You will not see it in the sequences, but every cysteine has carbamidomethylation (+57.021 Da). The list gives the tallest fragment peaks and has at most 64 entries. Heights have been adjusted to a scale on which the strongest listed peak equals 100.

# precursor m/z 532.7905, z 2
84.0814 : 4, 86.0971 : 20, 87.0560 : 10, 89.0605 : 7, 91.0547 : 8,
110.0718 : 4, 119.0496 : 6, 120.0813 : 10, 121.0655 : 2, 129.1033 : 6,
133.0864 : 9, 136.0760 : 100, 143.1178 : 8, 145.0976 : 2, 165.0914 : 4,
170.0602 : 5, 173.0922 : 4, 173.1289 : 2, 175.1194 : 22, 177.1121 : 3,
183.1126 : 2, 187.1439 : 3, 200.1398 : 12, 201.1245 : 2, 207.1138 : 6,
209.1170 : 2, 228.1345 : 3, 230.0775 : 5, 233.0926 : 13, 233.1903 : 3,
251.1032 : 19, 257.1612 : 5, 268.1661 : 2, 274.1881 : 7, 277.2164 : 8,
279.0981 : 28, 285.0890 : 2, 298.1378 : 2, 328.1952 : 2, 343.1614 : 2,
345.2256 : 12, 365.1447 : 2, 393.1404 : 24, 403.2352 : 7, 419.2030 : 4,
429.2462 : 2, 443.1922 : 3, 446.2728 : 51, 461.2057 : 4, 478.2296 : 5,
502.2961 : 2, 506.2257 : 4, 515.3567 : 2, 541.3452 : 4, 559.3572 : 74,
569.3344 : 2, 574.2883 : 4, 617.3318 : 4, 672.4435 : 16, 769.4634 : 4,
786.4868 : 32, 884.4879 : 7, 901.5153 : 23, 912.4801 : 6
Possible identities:
* YDNLLTAVR [almost certain, 99%]
Chemical formula: C47H77N13O15 | Intensity explained: 76% | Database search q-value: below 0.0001 | Protein match: Methionine aminopeptidase 2 (BJF96_g3841, A0A2J8ELI3)
Annotation: 86.0971 immonium L/I; 87.0560 immonium N; 136.0760 immonium Y; 145.0976 internal-TA-28; 173.0922 internal-TA; 175.1194 y1; 200.1398 internal-NL-28; 228.1345 internal-NL; 230.0775 internal-DN; 251.1032 a2; 257.1612 y2-17; 274.1881 y2; 279.0981 b2; 328.1952 y3-17; 343.1614 internal-DNL; 345.2256 y3; 365.1447 a3; 393.1404 b3; 429.2462 y4-17; 446.2728 y4; 478.2296 a4; 506.2257 b4; 541.3452 y5-18; 559.3572 y5; 672.4435 y6; 769.4634 y7-17; 786.4868 y7; 884.4879 y8-17; 901.5153 y8

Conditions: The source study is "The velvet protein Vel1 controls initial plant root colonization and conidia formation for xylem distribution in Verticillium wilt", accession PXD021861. Source species: Verticillium dahliae JR2. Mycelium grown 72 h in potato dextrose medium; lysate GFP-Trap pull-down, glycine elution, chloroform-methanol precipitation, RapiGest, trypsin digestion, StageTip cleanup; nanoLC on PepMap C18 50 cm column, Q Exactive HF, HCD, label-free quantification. Sample details: strain: JR2; material: mycelium; medium: potato dextrose medium; time: 72 h growth; extract: GFP-Trap affinity pull-down. Protease for the digest: trypsin. The measurements were made on Q Exactive HF. The software merged each recognised isotope cluster into one peak at charge 1.